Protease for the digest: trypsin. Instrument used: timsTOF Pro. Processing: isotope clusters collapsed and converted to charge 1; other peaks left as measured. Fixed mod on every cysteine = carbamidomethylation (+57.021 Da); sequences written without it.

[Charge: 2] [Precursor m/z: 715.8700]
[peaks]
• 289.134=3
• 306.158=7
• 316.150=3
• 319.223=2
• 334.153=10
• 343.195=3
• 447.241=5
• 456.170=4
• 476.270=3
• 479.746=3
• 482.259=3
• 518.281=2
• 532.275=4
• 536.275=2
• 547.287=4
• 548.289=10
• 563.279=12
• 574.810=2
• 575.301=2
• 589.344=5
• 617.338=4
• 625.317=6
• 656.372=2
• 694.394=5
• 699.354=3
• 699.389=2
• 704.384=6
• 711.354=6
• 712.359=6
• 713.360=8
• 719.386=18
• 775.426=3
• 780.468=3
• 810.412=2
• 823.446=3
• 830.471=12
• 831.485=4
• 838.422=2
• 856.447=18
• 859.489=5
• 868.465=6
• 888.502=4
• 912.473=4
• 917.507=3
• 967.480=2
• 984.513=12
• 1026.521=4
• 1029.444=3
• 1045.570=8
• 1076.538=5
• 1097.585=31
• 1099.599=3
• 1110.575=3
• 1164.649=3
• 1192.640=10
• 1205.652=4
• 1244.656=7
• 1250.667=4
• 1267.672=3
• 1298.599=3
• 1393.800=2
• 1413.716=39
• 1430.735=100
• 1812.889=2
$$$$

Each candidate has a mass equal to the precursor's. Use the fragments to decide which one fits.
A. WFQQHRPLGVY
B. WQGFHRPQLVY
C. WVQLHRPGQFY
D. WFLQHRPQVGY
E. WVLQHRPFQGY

WFLQHRPQVGY, labeled D. b and y ions matched: 4 for A, 1 for B, 2 for C, 13 for D and 3 for E.

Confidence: near certain, 99%
Labelled peaks: 306.16 is a2 | 316.15 is b2-H2O | 334.15 is b2 | 447.24 is b3 | 547.29 is b8^2 | 563.28 is y5 | 575.30 is b4 | 712.36 is b5 | 719.39 is y6 | 856.45 is y7 | 868.47 is b6 | 967.48 is y8-NH3 | 984.51 is y8 | 1076.54 is b8-NH3 | 1097.59 is y9 | 1164.65 is a9 | 1192.64 is b9 | 1244.66 is y10 | 1430.74 is precursor